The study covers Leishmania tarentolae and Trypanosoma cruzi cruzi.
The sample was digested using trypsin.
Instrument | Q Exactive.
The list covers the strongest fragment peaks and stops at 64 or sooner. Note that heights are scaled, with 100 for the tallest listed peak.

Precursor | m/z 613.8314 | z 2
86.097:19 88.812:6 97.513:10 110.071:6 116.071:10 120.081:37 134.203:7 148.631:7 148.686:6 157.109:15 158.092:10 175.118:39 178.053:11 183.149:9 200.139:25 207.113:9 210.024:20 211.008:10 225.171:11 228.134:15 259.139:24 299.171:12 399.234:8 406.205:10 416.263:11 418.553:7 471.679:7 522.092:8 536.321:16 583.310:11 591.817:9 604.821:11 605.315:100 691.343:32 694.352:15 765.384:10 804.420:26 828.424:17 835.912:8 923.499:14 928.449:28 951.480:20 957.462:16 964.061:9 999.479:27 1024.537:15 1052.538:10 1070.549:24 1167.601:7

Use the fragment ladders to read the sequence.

The precursor ion (m/z 613.8314, charge 2+) has a neutral mass of 1225.648 Da.

y-ion ladder, read starting at the C-terminus, from H2O plus a proton (19.018):
y1 175.118: +156.100 = R
y? 536.321: +361.203 = unidentified residues
y? 828.424: +292.103 = a gap that could be E + Y
y? 957.462: +129.038 = E
y? 1070.549: +113.087 = L/I
Spacing between the final y ion and MH+: 156.11 = R

Beginning at a proton (1.007), read the b ions from the N-terminus:
b? 399.234: +398.227 = unidentified residues
b? 691.343: +292.109 = a gap that could be E + Y
b? 804.420: +113.077 = L/I
b? 951.480: +147.060 = F
b? 1052.538: +101.058 = T
The last b ion falls 156.11 short of MH+ minus water, which corresponds to R

Putting the steps together: RLE[292.109]LFTR. This is not a full sequence. Each L may be isoleucine.

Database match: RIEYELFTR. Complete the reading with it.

292.109: YE, 292.106 by calculation
The peptide's calculated mass is 1225.646 Da.

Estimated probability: 99%
Fragment matches:
mz,ion
86.097,imm(L/I)
120.081,imm(F)
157.109,y1-H2O+
158.092,y1-NH3+
175.118,y1+
259.139,y2-NH3+
399.234,b3+
406.205,y3-NH3+
536.321,y4+
604.821,precursor-H2O++
605.315,precursor-NH3++
691.343,b5+
804.420,b6+
828.424,y6+
923.499,a7+
951.480,b7+
957.462,y7+
1024.537,a8+
1052.538,b8+
1070.549,y8+